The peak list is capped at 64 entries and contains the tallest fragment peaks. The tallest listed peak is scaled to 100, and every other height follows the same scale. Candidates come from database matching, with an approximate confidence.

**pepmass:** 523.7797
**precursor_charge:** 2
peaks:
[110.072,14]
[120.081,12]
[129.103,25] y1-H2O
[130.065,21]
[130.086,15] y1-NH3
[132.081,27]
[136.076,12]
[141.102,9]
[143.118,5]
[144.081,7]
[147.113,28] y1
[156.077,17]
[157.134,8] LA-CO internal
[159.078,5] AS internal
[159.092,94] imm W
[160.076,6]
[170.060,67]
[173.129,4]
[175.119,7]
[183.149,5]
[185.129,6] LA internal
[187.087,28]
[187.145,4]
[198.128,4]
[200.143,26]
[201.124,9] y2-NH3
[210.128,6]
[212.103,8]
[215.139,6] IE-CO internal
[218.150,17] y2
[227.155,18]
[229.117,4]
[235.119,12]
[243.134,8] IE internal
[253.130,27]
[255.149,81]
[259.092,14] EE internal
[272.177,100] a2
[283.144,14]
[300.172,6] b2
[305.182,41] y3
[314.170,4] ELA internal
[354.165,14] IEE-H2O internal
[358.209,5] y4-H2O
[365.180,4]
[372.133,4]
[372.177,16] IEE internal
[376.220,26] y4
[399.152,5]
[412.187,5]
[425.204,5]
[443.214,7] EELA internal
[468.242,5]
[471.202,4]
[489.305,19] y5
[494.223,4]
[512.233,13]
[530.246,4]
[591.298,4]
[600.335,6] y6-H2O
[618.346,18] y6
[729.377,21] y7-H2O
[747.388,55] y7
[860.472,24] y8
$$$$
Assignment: WIEELASAK (high, 99%)
Error: +0.4 ppm | Matched intensity: 54%

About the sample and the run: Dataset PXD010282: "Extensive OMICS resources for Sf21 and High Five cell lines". Species in the dataset: Spodoptera frugiperda and Trichoplusia ni. Recorded for this sample: strain: Sf21; material: cells; extract: tryptic peptides, high pH reversed-phase prefractionated; method: MaxQuant Andromeda peak list, HCD FTMS. Protease for the digest: trypsin. Peaks come from MaxQuant's processed lists, in which most multiply charged fragments are given as 1+.